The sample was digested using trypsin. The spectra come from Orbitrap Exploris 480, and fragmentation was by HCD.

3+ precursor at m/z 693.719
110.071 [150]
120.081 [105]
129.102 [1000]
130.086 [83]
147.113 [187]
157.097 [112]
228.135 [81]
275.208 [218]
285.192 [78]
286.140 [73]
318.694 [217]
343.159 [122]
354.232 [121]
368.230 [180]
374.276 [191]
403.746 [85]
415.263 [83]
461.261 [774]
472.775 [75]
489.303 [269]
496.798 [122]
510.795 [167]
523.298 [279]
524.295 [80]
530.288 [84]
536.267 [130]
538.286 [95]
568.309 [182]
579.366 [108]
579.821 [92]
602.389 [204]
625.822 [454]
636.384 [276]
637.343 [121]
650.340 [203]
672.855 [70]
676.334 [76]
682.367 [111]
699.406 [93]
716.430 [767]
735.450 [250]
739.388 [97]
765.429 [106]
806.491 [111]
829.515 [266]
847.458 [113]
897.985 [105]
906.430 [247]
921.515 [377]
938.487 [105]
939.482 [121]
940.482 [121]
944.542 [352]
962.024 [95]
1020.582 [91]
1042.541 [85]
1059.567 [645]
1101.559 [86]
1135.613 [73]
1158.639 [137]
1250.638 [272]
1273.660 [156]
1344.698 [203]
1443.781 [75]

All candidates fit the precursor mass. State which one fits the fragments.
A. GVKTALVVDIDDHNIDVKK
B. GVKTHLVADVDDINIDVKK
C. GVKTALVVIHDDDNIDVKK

Answer: B
A count of matched b and y ions gives 13 for A, 40 for B and 13 for C.

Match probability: 0.99
Marked peaks:
y1 +K	147.113
y2 +K	275.208
y3 +V	374.276
y4 +D	489.303
y5 +I	602.389
y6 +N	716.430
y7 +I	829.515
y7^2	415.263
y8 +D	944.542
y8^2	472.775
y9 +D	1059.567
y9^2	530.288
y10 +V	1158.639
y10^2	579.821
y11 +D	1273.660
y12 +A	1344.698
y12^2	672.855
y13 +V	1443.781
y15^2 +HL	847.458
y16^2 +T	897.985
y17^2 +K	962.024
b2 +GV	157.097
b3 +K	285.192
b5 +TH	523.298
b6 +L	636.384
b6^2	318.694
b7 +V	735.450
b7^2	368.230
b8 +A	806.491
b8^2	403.746
b9 +D	921.515
b9^2	461.261
b10 +V	1020.582
b10^2	510.795
b11 +D	1135.613
b11^2	568.309
b12 +D	1250.638
b12^2	625.822
b13^2 +I	682.367
b14^2 +N	739.388
y1-17	130.086
y6-17	699.406
y9-17	1042.541
a2	129.102
internal-IN	228.135
internal-VAD	286.140
internal-DIN	343.159
imm. H	110.071